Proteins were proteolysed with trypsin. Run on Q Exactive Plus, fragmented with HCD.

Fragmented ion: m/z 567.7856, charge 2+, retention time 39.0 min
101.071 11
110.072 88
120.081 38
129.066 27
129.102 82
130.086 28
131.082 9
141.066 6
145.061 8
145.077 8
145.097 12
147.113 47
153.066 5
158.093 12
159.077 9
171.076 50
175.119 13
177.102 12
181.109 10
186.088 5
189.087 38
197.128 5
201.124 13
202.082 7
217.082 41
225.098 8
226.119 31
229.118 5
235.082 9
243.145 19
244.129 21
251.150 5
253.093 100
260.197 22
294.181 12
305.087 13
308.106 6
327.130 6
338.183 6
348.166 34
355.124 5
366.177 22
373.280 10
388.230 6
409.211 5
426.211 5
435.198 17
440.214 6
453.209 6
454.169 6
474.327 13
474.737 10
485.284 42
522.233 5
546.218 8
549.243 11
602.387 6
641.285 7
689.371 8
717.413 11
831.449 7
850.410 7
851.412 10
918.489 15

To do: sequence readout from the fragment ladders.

The precursor at m/z 567.7856, charge 2+, has a neutral mass of 1133.557 Da.

Reading from the C-terminal end, the y series starts at water plus a proton (19.018):
y1 147.113: +128.095 = K
y2 260.197: +113.084 = L/I
y3 373.280: +113.083 = L/I
y4 474.327: +101.047 = T
y5 602.387: +128.060 = Q
y6 717.413: +115.026 = D
y7 831.449: +114.036 = N
y8 918.489: +87.040 = S
Final y -> MH+: 216.07 = a mass that would fit D + T, or E + S

Result: [216.07 Da]SNDQTLLK, incomplete where a mass is shown. I and L are not distinguished.

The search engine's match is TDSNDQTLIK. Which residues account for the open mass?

TD accounts for the 216.07 gap (calc. 216.075).
The whole peptide comes to 1133.556 Da, against 1133.557 measured.

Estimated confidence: very strong, 99%
Peaks accounted for: 147.113 is y1 | 260.197 is y2 | 373.280 is y3 | 474.327 is y4 | 602.387 is y5 | 717.413 is y6 | 831.449 is y7 | 918.489 is y8 | 217.082 is b2 | 129.102 is y1-H2O | 130.086 is y1-NH3 | 189.087 is a2 | 101.071 is Q immonium